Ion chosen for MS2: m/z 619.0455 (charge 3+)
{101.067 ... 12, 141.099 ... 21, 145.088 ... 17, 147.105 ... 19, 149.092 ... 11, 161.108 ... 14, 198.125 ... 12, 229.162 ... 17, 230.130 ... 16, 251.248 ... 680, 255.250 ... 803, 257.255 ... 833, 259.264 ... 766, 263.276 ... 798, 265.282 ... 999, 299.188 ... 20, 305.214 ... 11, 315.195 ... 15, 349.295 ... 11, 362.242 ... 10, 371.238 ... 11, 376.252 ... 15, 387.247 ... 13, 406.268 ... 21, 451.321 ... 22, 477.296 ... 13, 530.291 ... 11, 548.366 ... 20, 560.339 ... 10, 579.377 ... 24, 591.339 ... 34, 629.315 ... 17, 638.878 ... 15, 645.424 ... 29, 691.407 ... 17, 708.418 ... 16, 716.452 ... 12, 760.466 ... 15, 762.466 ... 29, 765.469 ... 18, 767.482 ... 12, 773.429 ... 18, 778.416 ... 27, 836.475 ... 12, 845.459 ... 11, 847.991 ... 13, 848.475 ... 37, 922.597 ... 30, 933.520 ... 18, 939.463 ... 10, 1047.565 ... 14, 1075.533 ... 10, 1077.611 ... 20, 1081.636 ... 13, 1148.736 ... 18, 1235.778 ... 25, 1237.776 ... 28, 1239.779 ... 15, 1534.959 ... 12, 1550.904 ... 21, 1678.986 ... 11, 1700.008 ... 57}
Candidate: (+304.21)-AK(+304.21)NPQEQK(+304.21), 90%
Mods: a TMTpro tag on the N-terminus, a TMTpro tag on K2 and a TMTpro tag on K8 | Theoretical neutral mass: 1854.1145 Da | Backbone bonds with an ion: 7 of 7 | Neutral mass: 1854.115 Da
Ion assignments: 922.597 [b3] | 579.377 [y2] | 451.321 [y1] | 933.520 [y5] | 708.418 [y3] | 376.252 [b1] | 638.878 [b6++] | 1047.565 [y6] | 836.475 [y4] | 305.214 [intact tag]

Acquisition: The sample was prepared from Cricetulus griseus. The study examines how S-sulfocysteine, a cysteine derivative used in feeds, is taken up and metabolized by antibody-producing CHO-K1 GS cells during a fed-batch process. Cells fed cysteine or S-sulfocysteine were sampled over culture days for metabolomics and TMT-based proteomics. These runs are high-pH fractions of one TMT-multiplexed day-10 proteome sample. Experimental condition: run type: fraction series; strain: CHO-K1 GS; material: cells; extract: tryptic peptides, high pH reversed-phase fraction; fraction: fraction 3. Proteins were proteolysed with trypsin. The spectra were recorded on timsTOF Pro.